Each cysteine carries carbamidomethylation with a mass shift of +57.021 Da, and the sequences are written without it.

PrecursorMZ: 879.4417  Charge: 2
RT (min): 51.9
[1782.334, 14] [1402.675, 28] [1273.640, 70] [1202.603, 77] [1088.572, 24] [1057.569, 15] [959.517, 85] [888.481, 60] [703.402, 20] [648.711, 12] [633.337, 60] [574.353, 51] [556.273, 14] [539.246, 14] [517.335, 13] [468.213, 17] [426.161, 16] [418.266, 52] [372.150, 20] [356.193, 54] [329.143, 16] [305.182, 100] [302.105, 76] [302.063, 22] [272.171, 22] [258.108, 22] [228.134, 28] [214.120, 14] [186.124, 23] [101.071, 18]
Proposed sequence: INQEANEANAEGVISAK
Chance of being right: 90%
Mods: none | Matched intensity: 70% | Cleavages seen: 11 of 16 | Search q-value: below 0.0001 | From protein: Acetate kinase (ackA, A0A3S6QMF0) | Residues: 350-366
Marked peaks: 305.182 -> y3; 959.517 -> y10; 1202.603 -> y12; 1273.640 -> y13; 888.481 -> y9; 356.193 -> b3; 418.266 -> y4; 574.353 -> y6; 228.134 -> b2; 1402.675 -> y14; 258.108 -> internal-QE; 372.150 -> internal-NQE; 703.402 -> y7; 101.071 -> Q immonium; 468.213 -> b4-NH3; 556.273 -> b5; 539.246 -> b5-NH3; 517.335 -> y5

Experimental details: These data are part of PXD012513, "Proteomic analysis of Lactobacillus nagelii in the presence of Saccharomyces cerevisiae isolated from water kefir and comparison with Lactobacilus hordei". Proteins were subjected to digestion with trypsin. Tandem mass spectra were obtained on Q Exactive HF by means of HCD fragmentation.